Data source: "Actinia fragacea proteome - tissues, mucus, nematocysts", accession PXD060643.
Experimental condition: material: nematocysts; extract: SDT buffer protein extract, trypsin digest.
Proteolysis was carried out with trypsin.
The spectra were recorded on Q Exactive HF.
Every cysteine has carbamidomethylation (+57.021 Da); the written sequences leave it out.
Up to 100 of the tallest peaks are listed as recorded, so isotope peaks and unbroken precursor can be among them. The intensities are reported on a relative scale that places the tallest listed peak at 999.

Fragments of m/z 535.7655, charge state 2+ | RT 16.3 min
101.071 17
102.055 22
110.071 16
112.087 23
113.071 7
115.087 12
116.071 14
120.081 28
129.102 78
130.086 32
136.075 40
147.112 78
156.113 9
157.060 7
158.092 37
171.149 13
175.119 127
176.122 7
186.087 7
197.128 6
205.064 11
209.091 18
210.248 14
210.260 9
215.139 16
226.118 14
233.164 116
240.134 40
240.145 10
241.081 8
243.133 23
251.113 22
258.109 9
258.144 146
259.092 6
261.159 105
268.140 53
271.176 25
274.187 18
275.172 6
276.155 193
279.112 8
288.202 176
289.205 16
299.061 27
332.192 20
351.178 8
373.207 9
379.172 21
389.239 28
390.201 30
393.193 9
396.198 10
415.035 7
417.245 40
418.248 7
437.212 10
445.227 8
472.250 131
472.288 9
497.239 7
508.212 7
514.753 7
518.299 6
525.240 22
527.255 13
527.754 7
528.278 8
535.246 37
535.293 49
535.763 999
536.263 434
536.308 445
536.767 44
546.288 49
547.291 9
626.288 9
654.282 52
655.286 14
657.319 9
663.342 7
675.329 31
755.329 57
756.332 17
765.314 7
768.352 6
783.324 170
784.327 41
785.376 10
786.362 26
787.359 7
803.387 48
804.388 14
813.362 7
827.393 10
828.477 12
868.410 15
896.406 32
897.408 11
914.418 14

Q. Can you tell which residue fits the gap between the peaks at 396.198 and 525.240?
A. The spacing comes out at 129.042. That corresponds to glutamate (E), residue mass 129.043.

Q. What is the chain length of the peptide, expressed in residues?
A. Its length is 8 residues.

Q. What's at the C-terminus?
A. It is arginine (R).

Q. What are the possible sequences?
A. (pyro)-QRQEEELR, 99%

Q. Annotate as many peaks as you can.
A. 175.119 (y1) | 288.202 (y2) | 417.245 (y3) | 546.288 (y4) | 675.329 (y5) | 803.387 (y6) | 268.140 (b2) | 396.198 (b3) | 525.240 (b4) | 654.282 (b5) | 783.324 (b6) | 896.406 (b7) | 158.092 (y1-17) | 271.176 (y2-17) | 528.278 (y4-18) | 657.319 (y5-18) | 785.376 (y6-18) | 786.362 (y6-17) | 393.193 (y6-18^2) | 251.113 (b2-17) | 379.172 (b3-17) | 508.212 (b4-17) | 765.314 (b6-18) | 240.145 (a2) | 626.288 (a5) | 755.329 (a6) | 868.410 (a7) | 527.255 (parent-17^2) | 535.763 (parent^2) | 101.071 (Imm-Q) | 102.055 (Imm-E) | 112.087 (Imm-R-17) | 176.122 (y1 13C) | 289.205 (y2 13C) | 418.248 (y3 13C) | 527.754 (parent-17^2 13C) | 536.263 (parent^2 13C) | 536.767 (parent^2 13C2) | 547.291 (y4 13C) | 655.286 (b5 13C) | 756.332 (a6 13C) | 784.327 (b6 13C) | 787.359 (y6-17 13C) | 804.388 (y6 13C) | 897.408 (b7 13C)